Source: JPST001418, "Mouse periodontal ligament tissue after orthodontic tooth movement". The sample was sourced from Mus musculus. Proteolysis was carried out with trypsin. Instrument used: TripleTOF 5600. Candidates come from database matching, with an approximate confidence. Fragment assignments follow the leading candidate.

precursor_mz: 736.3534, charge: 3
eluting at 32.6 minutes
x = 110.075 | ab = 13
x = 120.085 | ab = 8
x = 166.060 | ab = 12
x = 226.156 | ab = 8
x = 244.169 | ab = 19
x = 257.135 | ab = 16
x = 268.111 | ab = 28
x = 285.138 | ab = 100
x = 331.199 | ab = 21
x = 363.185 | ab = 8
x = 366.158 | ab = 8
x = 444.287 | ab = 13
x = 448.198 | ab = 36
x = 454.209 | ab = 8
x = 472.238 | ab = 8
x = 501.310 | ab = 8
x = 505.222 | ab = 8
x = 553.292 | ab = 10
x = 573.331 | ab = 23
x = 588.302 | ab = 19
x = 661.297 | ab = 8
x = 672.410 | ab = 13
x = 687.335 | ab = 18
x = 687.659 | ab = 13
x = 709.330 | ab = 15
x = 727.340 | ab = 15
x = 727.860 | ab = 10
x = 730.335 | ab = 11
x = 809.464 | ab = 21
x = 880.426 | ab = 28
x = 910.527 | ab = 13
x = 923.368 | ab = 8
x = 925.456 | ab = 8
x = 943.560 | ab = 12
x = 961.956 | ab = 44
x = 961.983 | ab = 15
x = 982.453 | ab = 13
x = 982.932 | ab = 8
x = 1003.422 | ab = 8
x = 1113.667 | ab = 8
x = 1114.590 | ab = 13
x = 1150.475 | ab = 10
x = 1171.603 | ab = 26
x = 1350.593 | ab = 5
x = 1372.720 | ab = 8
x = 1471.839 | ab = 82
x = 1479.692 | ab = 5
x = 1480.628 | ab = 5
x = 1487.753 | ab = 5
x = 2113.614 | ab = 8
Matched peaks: 244.169 = y2, 331.199 = y3, 444.287 = y4, 573.331 = y5, 672.410 = y6, 809.464 = y7, 1114.590 = y10, 1171.603 = y11, 880.426 = y17++, 961.956 = y18++, 687.335 = y19+++, 285.138 = b2, 448.198 = b3, 505.222 = b4, 923.368 = b8, 1150.475 = b11, 982.453 = b18++, 226.156 = y2-H2O, 257.135 = a2, 730.335 = precursor-H2O+++, 120.085 = imm F
Peptide call: FHYGSEDSLGGFTHVEISPK
Confidence: almost certain
PTMs: none; Error: +2.4 ppm; Organism: Mus musculus; Observed mass: 2206.038 Da; Residues the ladder does not order: S5-S8, F12-T13, P19-K20